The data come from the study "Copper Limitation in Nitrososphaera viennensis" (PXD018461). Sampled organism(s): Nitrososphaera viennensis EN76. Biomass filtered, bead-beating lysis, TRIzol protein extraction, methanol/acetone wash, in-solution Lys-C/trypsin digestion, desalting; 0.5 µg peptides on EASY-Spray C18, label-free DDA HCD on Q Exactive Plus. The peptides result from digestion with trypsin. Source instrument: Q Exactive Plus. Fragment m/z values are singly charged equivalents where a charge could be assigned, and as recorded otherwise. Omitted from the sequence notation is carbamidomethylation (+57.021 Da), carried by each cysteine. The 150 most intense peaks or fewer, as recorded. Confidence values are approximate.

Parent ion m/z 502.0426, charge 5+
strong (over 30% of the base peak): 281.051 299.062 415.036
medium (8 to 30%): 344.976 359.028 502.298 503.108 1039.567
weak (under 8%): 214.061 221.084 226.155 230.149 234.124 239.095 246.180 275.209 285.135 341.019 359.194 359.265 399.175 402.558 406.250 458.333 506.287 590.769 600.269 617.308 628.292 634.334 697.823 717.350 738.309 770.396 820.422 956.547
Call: GAVNFHGGGYNNHTLFWNNMKK (tentative, 60%)
Measured neutral mass: 2505.177 Da
Peak assignments:
y2: 275.209
y3: 406.250
y5-NH3: 617.308
y5: 634.334
y6: 820.422